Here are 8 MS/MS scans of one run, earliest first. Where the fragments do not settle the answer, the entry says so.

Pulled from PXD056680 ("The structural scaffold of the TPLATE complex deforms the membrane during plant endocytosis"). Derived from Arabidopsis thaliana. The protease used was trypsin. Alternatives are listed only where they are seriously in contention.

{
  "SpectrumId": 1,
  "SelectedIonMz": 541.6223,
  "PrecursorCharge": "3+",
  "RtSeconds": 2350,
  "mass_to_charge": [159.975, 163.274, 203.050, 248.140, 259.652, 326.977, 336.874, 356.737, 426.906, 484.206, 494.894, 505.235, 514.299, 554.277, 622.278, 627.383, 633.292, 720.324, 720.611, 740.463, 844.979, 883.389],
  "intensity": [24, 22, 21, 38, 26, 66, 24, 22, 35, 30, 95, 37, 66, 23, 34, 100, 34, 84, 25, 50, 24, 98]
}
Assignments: y4 (505.24) | y5 +Q (633.29) | y6 +S (720.32) | y7 +Y (883.39) | b5 (514.30) | b6 +L (627.38) | b7 +I (740.46)
Proposed sequence: [+57.0215]-KGSAILIYSQDQSR [very low] or K[+57.0215]GSAILIYSQDQSR [very low]

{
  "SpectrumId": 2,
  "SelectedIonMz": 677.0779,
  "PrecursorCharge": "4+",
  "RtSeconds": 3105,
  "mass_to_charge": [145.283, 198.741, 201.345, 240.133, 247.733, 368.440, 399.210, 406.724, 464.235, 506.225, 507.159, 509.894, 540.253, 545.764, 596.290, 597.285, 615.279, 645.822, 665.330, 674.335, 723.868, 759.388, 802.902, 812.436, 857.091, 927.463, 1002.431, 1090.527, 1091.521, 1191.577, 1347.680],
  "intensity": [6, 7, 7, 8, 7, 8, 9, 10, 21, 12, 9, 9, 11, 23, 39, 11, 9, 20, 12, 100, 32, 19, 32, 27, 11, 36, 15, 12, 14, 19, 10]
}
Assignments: no assignments
Proposed sequence: unknown

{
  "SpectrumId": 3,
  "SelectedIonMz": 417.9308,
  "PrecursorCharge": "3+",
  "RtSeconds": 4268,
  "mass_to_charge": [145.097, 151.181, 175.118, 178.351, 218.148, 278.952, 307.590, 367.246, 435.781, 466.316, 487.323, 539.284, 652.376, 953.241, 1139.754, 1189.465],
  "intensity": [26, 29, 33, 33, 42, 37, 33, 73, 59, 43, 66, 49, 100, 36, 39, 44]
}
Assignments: y2 +AK (218.15) | y5 +AVV (487.32) | b3 +RPL (367.25) | b4 +V (466.32) | b6 +AD (652.38) | b3-H2O++ (175.12)
Proposed sequence: RPLVADIAVVAK [high]
Elemental formula: C57H102N16O15

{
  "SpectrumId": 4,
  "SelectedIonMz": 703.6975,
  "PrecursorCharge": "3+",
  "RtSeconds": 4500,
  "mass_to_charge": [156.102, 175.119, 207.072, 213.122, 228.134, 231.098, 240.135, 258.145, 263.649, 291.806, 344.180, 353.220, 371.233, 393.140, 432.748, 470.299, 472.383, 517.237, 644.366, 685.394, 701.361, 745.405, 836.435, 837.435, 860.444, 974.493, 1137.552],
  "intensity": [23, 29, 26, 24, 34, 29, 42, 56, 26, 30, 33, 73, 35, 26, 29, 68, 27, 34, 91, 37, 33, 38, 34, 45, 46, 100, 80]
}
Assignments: y6 (644.37) | y8 +DT (860.44) | y9 +N (974.49) | y10 +Y (1137.55) | b2 +[+57.0215]-VT (258.15) | b3 +I (371.23) | b4 +V (470.30) | b6 +QS (685.39) | b2-H2O (240.14) | b3-H2O (353.22)
Proposed sequence: [+57.0215]-VTIVQSSTVYNDTPATIDK [low] or [+57.0215]-VTIVQSSTVYNDTPATLDK [very low]

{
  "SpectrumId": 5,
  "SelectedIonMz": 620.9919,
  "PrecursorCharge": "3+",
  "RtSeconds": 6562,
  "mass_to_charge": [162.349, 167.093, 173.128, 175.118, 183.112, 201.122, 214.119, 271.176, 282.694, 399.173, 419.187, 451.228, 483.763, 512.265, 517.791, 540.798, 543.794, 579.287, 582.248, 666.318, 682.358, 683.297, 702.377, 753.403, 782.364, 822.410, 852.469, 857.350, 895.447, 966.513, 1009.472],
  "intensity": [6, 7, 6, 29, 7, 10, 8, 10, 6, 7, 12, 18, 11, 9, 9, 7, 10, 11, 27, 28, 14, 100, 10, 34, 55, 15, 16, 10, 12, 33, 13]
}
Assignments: y1 +R (175.12) | y3 +ED (419.19) | y4 +Y (582.25) | y5 +T (683.30) | y6 +V (782.36) | y7 +L (895.45) | b3 +FGH[+57.0215] (399.17) | b4 +L (512.27) | b6 +GL (682.36) | b7 +A (753.40) | b8 +V (852.47) | b9 +N (966.51) | b9++ (483.76) | VT-CO internal (173.13) | VT-H2O internal (183.11) | VT internal (201.12) | VN internal (214.12)
Proposed sequence: FGH[+57.0215]LGLAVNLVTYEDR [low] or [+57.0215]-FGHLGLAVNLVTYEDR [very low]

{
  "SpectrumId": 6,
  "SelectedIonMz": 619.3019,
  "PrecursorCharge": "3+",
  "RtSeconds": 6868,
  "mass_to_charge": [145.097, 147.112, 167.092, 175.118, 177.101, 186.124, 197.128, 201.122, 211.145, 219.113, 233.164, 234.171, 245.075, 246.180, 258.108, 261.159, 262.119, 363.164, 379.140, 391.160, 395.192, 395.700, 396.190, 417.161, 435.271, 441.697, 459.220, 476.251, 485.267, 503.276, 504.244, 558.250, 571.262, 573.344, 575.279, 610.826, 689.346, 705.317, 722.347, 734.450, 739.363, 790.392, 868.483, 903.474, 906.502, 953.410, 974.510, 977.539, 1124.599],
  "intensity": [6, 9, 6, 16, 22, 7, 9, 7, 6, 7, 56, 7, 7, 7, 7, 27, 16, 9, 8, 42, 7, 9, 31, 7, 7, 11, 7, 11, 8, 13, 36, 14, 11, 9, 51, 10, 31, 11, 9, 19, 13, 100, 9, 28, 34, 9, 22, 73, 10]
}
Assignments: y1 +K (147.11) | y2 +V (246.18) | y4 +EQ (503.28) | y6 +AD (689.35) | y7 +T (790.39) | y7++ (395.70) | y8 +I (903.47) | y9 +A (974.51) | b2 +[+57.0215]-FG (262.12) | b3 +E (391.16) | b4 +I (504.24) | b5 +A (575.28) | b6 +F (722.35) | b8 +C[+57.0215]A (953.41) | y4-H2O (485.27) | a1 (177.10) | a3 (363.16) | a4 (476.25) | AF internal (219.11) | DE internal (245.08) | EQ internal (258.11) | AFC[+57.0215] internal (379.14) | TADE internal (417.16)
Proposed sequence: [+57.0215]-FGEIAFC[+57.0215]AITADEQVK [moderate]

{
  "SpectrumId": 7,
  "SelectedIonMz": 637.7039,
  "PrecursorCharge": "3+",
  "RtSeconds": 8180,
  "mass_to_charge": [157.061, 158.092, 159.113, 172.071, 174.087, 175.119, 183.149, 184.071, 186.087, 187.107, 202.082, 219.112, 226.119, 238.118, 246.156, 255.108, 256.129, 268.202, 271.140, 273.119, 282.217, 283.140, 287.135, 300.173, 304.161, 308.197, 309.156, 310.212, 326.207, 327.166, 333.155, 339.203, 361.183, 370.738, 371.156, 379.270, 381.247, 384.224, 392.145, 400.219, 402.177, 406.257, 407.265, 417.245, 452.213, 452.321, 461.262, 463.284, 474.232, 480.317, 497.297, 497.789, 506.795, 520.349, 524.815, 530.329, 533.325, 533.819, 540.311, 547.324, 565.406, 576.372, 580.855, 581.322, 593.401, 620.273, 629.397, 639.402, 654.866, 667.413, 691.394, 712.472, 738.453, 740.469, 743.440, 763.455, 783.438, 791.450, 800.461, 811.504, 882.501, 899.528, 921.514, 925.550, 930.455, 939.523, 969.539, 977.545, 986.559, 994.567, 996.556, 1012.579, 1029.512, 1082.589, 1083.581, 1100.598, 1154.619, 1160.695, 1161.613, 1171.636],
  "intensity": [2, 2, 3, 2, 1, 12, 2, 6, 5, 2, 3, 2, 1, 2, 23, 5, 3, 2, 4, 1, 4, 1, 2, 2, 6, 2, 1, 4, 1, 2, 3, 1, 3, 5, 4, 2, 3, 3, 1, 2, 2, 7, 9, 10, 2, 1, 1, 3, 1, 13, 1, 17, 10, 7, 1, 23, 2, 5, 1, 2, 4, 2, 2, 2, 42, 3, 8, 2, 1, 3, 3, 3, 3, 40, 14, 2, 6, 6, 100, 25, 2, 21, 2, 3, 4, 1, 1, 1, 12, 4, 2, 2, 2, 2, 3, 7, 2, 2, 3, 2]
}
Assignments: y1 +R (175.12) | y2 +E (304.16) | y3 +I (417.25) | y4 +L (530.33) | y5 +V (629.40) | y6 +N (743.44) | y7 +G (800.46) | y8 +V (899.53) | y9 +S (986.56) | y10 +N (1100.60) | y11 +A (1171.64) | b7 (740.47) | b8 +A (811.50) | b9 +N (925.55) | b10 +S (1012.58) | y1-NH3 (158.09) | y2-NH3 (287.14) | y3-NH3 (400.22) | y7-NH3 (783.44) | y8-NH3 (882.50) | y9-NH3 (969.54) | y10-H2O (1082.59) | y10-NH3 (1083.58) | y11-NH3 (1154.62) | b10-H2O (994.57) | a7 (712.47) | SV-CO internal (159.11) | GN internal (172.07) | NS-CO internal (174.09) | NS-H2O internal (184.07) | AN internal (186.09) | SV internal (187.11) | NS internal (202.08) | ANS-H2O internal (255.11) | VGN internal (271.14) | ANS internal (273.12) | GNVL internal (384.22)
Proposed sequence: MILAVLVANSVGNVLIER [moderate]

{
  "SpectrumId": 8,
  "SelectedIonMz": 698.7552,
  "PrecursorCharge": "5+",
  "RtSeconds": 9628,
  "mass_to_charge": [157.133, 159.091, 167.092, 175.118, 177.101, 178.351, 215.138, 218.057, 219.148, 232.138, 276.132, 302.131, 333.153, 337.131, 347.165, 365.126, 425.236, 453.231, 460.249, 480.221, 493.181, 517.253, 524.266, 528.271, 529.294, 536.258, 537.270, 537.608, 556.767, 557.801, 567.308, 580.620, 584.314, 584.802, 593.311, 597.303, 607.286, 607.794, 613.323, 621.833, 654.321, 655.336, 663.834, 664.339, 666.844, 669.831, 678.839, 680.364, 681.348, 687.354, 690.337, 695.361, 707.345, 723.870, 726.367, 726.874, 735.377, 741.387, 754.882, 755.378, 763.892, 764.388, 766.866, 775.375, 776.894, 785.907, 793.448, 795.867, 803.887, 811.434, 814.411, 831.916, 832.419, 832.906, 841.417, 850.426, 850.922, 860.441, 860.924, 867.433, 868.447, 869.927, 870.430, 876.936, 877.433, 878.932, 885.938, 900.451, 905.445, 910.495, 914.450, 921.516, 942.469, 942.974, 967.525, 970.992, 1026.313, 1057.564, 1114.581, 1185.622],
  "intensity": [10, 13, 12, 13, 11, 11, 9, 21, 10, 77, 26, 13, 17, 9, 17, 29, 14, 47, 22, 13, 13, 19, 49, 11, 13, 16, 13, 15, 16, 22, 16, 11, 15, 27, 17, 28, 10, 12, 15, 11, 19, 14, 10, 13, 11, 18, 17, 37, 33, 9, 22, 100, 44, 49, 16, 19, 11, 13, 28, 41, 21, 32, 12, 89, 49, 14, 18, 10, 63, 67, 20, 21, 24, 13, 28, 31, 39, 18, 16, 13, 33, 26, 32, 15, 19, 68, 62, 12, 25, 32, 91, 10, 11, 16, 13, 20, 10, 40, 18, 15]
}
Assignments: y1 +R (175.12) | y2 +G (232.14) | y3 +D (347.17) | y4 +L (460.25) | y5 +H (597.30) | y7 +LT (811.43) | y8 +V (910.50) | y9 +F (1057.56) | y9++ (529.29) | y10 +Q (1185.62) | y10++ (593.31) | y11++ +F (666.84) | y12++ +G (695.36) | y13++ +C[+57.0215] (775.38) | y13+++ (517.25) | y14++ +L (831.92) | y15++ +A (867.43) | b6 (690.34) | b9++ +VEH[+57.0215] (556.77) | b10++ +T (607.29) | b11++ +L (663.83) | b12++ +S (707.35) | b13++ +L (763.89) | b14++ +T (814.41) | b15++ +E (878.93) | b16++ +A (914.45) | b17++ +L (970.99) | y10-H2O++ (584.31) | y10-NH3++ (584.80) | y13-NH3++ (766.87) | b8-H2O (900.45) | b13-H2O++ (754.88) | b13-NH3++ (755.38) | b15-H2O++ (869.93) | b15-NH3++ (870.43) | b16-H2O++ (905.45) | TL internal (215.14) | C[+57.0215]G internal (218.06) | FQ internal (276.13) | TEA internal (302.13) | GFQ internal (333.15) | C[+57.0215]GF internal (365.13) | GFQF internal (480.22) | C[+57.0215]GFQ internal (493.18) | b10++ isotope (607.79) | b11++ isotope (664.34) | b13++ isotope (764.39) | y14++ isotope (832.42)
Proposed sequence: KGEDLFVEH[+57.0215]TLSLTEALC[+57.0215]GFQFVLTHLDGR [low] or KGEDLFVE[+57.0215]HTLSLTEALC[+57.0215]GFQFVLTHLDGR [very low]